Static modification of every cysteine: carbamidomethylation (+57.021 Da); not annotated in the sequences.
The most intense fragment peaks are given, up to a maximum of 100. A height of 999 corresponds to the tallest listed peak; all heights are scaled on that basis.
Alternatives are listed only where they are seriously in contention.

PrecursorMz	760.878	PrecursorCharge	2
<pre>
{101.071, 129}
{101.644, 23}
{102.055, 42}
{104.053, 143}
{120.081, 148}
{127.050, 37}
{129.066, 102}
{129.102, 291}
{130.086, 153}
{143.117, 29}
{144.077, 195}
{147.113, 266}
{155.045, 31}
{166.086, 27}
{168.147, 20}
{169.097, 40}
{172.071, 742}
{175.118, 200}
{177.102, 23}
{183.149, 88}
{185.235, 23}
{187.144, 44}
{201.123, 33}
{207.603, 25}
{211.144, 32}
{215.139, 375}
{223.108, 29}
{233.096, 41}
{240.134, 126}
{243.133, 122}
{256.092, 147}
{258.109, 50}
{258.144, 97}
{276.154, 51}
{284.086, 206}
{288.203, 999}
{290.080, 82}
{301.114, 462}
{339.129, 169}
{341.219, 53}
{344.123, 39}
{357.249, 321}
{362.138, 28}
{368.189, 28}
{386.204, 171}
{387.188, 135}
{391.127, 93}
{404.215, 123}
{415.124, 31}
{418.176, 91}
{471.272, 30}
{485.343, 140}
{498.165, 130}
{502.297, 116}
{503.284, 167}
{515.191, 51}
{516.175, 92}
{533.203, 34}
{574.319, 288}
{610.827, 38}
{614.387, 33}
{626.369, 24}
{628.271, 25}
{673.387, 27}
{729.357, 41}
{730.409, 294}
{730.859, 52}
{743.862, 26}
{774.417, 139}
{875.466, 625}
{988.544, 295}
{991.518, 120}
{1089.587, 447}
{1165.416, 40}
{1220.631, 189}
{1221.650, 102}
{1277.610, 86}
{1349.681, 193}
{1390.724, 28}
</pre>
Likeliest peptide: [Carbamyl]-QEMTLTCEKPIK (0.80)
Annotated peaks:
147.113 → y1
357.249 → y3
485.343 → y4
614.387 → y5
774.417 → y6
875.466 → y7
988.544 → y8
1089.587 → y9
1220.631 → y10
610.827 → y10^2+
1349.681 → y11
172.071 → b1
301.114 → b2
533.203 → b4
129.102 → y1-H2O
130.086 → y1-NH3
284.086 → b2-NH3
415.124 → b3-NH3
515.191 → b4-H2O
516.175 → b4-NH3
628.271 → b5-H2O
144.077 → a1
183.149 → internal PI-CO
187.144 → internal TL-CO
211.144 → internal PI
215.139 → internal TL
233.096 → internal MT
240.134 → internal EK-H2O
258.144 → internal EK
290.080 → internal CE
362.138 → internal EMT
391.127 → internal TCE
418.176 → internal CEK
101.071 → imm Q
102.055 → imm E
104.053 → imm M

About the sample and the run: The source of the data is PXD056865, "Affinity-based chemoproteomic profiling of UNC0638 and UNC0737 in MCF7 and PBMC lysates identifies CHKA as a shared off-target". Material from Homo sapiens was analysed. Recorded for this sample: strain: peripheral blood mononuclear cells; material: whole cell lysate; extract: affinity pull-down on immobilised UNC0965 (biotinylated UNC0638). The proteins had been digested by trypsin. What were the spectra measured on? Q Exactive. The software merged each recognised isotope cluster into one peak at charge 1.